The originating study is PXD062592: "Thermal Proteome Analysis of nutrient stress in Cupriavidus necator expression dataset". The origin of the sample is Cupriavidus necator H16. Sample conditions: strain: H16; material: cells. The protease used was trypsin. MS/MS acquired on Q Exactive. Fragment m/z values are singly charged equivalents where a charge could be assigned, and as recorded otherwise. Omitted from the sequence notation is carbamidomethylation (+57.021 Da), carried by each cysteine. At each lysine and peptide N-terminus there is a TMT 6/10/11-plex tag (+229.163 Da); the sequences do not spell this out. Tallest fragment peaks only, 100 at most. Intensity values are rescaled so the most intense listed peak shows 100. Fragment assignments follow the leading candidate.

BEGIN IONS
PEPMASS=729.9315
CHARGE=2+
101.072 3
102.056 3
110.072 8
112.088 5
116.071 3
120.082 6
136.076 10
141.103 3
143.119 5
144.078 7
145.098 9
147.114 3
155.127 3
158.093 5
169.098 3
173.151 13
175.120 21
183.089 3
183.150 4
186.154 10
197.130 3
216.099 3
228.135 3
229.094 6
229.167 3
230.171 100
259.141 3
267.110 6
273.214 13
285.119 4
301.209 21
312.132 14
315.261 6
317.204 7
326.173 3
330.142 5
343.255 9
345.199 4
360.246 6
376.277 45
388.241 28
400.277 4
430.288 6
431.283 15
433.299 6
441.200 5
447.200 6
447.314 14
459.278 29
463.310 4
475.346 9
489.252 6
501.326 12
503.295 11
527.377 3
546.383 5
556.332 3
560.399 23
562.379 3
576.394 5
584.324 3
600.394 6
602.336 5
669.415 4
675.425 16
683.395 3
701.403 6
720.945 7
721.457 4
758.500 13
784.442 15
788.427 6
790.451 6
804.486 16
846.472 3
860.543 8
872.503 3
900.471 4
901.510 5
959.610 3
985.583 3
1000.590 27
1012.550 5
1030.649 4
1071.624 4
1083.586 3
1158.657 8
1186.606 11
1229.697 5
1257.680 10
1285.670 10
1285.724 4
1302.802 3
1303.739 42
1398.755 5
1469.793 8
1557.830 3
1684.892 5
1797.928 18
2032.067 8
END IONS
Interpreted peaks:
ion	m/z
whole tag	230.171
a1	273.214
b1	301.209
int(PLD)	326.173
a2	360.246
y1	376.277
b2	388.241
y2-17	430.288
a3	431.283
int(PLDD)	441.200
y2	447.314
b3	459.278
b4	556.332
y3	560.399
b5	669.415
y4	675.425
b6	784.442
y5	790.451
y7	1000.590
b8	1012.550
y8	1071.624
b9	1083.586
y9	1158.657
Peptide call: ASAPLDDLAK 99%
Mods: only the fixed ones
Molecular formula: C59[13C]8H113N13[15N]2O20
Calculated mass: 1457.8495 Da
Precursor error: -0.7 ppm
Share of listed intensity explained: 44%
Backbone bonds with an ion: 9 of 9
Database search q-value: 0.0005
Neutral mass: 1457.848 Da
Order taken from the database: none